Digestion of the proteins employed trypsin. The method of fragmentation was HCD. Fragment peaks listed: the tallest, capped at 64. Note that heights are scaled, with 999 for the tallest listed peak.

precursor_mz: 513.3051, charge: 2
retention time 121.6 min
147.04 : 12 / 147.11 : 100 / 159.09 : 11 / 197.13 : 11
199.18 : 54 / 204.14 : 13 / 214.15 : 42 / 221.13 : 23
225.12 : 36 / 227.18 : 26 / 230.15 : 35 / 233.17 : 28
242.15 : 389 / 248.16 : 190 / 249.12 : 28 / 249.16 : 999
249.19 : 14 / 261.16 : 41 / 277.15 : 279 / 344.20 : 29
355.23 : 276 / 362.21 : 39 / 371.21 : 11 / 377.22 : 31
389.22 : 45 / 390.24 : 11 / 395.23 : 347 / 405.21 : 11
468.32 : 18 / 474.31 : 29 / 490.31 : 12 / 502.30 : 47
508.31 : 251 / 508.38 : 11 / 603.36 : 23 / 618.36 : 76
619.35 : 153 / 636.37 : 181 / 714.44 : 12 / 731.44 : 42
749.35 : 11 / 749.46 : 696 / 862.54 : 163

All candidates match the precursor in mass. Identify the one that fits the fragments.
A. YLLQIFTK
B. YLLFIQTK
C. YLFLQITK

A

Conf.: high
Identified fragments: y1 (147.11), internal LL-CO (199.18), internal LQ-CO (214.15), internal FT-CO (221.13), internal LL (227.18), y2-H2O (230.15), internal IF-CO (233.17), internal LQ (242.15), y2 (248.16), internal FT (249.12), a2 (249.16), internal IF (261.16), b2 (277.15), internal IFT-H2O (344.20), internal LLQ (355.23), internal IFT (362.21), y3-H2O (377.22), internal QIF (389.22), b3 (390.24), y3 (395.23), internal LLQI (468.32), internal LQIF (502.30), y4 (508.31), y5-H2O (618.36), y5-NH3 (619.35), y5 (636.37), y6-H2O (731.44), y6 (749.46), y7 (862.54)